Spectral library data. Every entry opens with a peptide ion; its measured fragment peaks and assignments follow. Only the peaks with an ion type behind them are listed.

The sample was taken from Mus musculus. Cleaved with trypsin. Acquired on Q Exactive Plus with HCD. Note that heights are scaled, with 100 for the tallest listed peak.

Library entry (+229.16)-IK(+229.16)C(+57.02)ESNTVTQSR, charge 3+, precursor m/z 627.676
101.0708	8	imm(Q)
112.0868	4	imm(R-NH3)
158.0916	18	y1-NH3
175.1181	37	y1
230.1689	100	intact tag
245.1227	16	y2-NH3
262.1491	5	y2
315.2581	12	a1
343.2521	17	b1
350.7578	11	b2²⁺
430.7740	12	b3²⁺
491.2550	18	y4
495.2944	16	b4²⁺
538.8094	9	b5²⁺
590.3232	13	y5
595.8313	26	b6²⁺
596.3328	27	b6²⁺ isotope
621.6740	5	prec-H2O³⁺
622.0071	24	prec-NH3³⁺
637.3475	15	b7-H2O²⁺
646.3536	35	b7²⁺
691.3716	8	y6
695.8881	12	b8²⁺
696.3889	13	b8²⁺ isotope
737.9050	9	b9-NH3²⁺
769.8898	10	y11²⁺
770.3857	17	y11²⁺ isotope
805.4065	9	y7
892.4393	14	y8
1181.5068	11	y10
Conf.: 99%

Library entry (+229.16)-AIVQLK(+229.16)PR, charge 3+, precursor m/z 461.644
101.0711	8	imm(Q)
112.0869	7	imm(R-NH3)
157.1077	4	y1-H2O
158.0918	8	y1-NH3
175.1183	24	y1
230.1693	100	intact tag
255.1441	26	y2-NH3
272.1705	20	y2
273.2112	7	a1
301.2062	19	b1
371.7595	5	y4²⁺
386.2944	7	a2
414.2897	34	b2
485.3216	7	y6²⁺
513.3582	23	b3
541.8641	14	y7²⁺
556.3818	29	b6²⁺
599.4052	4	internal QLK(+229.16)
612.4004	6	y3-NH3
641.4155	19	b4
742.5129	5	y4
754.4991	6	b5
870.5663	7	y5
969.6375	7	y6
Conf.: 99%

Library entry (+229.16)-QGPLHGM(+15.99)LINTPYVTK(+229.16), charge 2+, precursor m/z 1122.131
110.0713	10	imm(H)
195.0870	3	internal HG
230.1694	70	intact tag
233.1277	4	internal PY-CO
261.1226	6	internal PY
330.2327	18	a1
358.2274	34	b1
376.2744	40	y1
405.2230	4	internal GPLH
415.2489	25	b2
477.3219	48	y2
512.3015	7	b3
540.2963	4	b8²⁺
576.3900	21	y3
597.3902	28	a4
625.3847	30	b4
734.4484	31	a5
739.4520	3	y4
762.4432	31	b5
819.4636	13	b6
836.5046	57	y5
902.5009	11	b7-CH4SO
911.5196	5	y15-CH4SO²⁺
937.5510	13	y6
943.5193	3	y15²⁺
966.4941	3	b7
1015.5858	8	b8-CH4SO
1034.5701	3	y7-NH3
1051.5939	18	y7
1090.1313	100	prec-CH4SO²⁺
1128.6696	8	b9-CH4SO
1164.6779	8	y8
1242.7131	8	b10-CH4SO
1277.7638	5	y9
1343.7614	4	b11-CH4SO
1360.7994	4	y10-CH4SO
1417.8202	13	y11-CH4SO
1481.8195	3	y11
1554.8805	4	y12-CH4SO
1822.0260	3	y15-CH4SO
Conf.: 99%